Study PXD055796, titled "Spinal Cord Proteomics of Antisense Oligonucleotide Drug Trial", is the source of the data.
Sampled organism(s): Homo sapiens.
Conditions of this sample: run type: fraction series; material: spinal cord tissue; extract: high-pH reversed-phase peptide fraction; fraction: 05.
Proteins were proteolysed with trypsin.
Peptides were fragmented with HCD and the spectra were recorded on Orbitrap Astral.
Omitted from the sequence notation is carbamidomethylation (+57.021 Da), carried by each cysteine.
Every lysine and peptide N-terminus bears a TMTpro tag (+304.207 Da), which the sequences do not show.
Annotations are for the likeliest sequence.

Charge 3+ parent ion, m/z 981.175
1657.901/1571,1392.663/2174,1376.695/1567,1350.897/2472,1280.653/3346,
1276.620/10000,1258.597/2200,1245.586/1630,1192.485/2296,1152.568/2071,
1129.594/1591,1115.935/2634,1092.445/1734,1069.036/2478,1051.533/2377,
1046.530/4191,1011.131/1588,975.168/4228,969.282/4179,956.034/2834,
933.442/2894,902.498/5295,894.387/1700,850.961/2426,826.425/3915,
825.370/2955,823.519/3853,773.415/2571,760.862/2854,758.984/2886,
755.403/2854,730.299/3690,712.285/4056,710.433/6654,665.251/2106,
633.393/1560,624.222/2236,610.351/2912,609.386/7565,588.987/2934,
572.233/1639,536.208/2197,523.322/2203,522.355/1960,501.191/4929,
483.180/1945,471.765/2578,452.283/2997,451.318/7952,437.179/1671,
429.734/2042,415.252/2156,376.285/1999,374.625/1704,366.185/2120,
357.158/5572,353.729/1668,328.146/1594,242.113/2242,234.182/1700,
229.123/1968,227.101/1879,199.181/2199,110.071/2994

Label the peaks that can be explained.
[(1276.620, "b8"), (451.318, "y1"), (609.386, "y3"), (710.433, "y4"), (501.191, "int. PGSGSD"), (975.168, "precursor-H2O(3+)"), (1046.530, "b6"), (823.519, "y5"), (452.283, "b1"), (610.351, "b3"), (933.442, "b5"), (755.403, "b4-H2O"), (773.415, "b4"), (242.113, "int. PGS"), (523.322, "b2"), (1258.597, "b8-H2O"), (415.252, "int. SLLT"), (522.355, "y2")]

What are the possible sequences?
FASYCLTEPGSGSDAASLLTSAK (prob. 99%)

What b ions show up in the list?
b1, b2, b3, b4, b5, b6 and b8.

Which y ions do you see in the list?
y1, y2, y3, y4 and y5.